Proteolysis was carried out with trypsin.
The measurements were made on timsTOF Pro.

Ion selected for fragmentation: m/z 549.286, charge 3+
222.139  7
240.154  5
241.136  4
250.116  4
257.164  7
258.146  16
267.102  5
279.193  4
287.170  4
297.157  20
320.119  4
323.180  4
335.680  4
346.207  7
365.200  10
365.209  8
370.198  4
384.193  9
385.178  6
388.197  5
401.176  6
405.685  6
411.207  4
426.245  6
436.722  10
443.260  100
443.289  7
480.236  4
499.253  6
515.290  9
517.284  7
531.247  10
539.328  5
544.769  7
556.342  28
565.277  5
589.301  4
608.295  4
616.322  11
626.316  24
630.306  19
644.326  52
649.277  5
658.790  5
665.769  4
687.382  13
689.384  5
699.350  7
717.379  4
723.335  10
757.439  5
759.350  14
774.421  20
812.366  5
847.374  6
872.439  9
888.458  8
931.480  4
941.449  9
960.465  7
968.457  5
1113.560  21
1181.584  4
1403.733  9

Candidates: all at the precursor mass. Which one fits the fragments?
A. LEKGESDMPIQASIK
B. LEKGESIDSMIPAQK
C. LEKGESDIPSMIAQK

Option: B; peptide: LEKGESIDSMIPAQK. Counting the matched b and y ions gives 3 for A, 11 for B and 7 for C.

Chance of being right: 0.99
Peak identities: 346.207 = y3 | 443.260 = y4 | 222.139 = y4++ | 556.342 = y5 | 687.382 = y6 | 774.421 = y7 | 1403.733 = y13 | 644.326 = b6 | 872.439 = b8 | 436.722 = b8++ | 480.236 = b9++ | 258.146 = y2-NH3 | 539.328 = y5-NH3 | 335.680 = y6-NH3++ | 626.316 = b6-H2O | 370.198 = b7-H2O++ | 941.449 = b9-H2O | 297.157 = PAQ internal